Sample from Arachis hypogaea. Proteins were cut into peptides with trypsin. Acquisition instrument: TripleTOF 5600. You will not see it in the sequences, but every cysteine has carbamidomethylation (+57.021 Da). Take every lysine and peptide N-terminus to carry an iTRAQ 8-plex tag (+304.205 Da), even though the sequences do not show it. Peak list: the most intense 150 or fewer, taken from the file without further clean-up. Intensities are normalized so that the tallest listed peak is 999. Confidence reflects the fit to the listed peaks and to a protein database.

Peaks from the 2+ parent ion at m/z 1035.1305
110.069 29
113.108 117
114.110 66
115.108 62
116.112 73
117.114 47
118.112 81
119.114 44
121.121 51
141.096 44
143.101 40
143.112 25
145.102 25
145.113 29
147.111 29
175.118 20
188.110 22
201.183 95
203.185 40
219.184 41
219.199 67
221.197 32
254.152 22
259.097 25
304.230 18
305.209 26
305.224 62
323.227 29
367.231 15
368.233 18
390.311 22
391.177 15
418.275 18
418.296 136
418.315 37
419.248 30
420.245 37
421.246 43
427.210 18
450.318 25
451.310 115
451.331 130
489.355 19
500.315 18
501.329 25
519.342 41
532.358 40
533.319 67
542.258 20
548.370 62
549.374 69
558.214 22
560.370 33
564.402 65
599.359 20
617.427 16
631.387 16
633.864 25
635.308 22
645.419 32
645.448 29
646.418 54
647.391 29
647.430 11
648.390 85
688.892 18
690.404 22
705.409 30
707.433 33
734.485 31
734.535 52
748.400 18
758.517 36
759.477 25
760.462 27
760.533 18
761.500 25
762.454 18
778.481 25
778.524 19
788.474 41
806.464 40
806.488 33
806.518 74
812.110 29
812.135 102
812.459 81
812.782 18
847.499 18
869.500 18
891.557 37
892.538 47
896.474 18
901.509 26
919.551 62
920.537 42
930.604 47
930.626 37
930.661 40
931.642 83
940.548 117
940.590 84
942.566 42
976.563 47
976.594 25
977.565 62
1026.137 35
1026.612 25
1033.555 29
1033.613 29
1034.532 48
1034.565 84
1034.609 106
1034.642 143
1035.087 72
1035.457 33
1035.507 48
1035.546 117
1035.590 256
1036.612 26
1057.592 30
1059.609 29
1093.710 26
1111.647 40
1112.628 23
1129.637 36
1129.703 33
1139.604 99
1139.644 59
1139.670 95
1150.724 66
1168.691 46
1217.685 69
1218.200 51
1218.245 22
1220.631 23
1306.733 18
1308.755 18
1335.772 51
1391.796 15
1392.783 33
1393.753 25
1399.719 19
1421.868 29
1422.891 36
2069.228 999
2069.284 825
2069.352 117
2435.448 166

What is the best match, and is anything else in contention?
LTEGTLGYPVGLIK
Estimated probability: 0.99

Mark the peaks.
y1 at 451.310, y2 at 564.402, y6 at 930.626, y7 at 1093.710, y8 at 1150.724, y11 at 1421.868, b1 at 418.296, b2 at 519.342, b3 at 648.390, b4 at 705.409, b5 at 806.464, b6 at 919.551, b7 at 976.563, b8 at 1139.644, b10 at 1335.772, b11 at 1392.783, b2-H2O at 501.329, p-H2O^2 at 1026.137, p-NH3^2 at 1026.612, reporter at 113.108, reporter at 114.110, reporter at 115.108, reporter at 116.112, reporter at 117.114, reporter at 118.112, reporter at 119.114, reporter at 121.121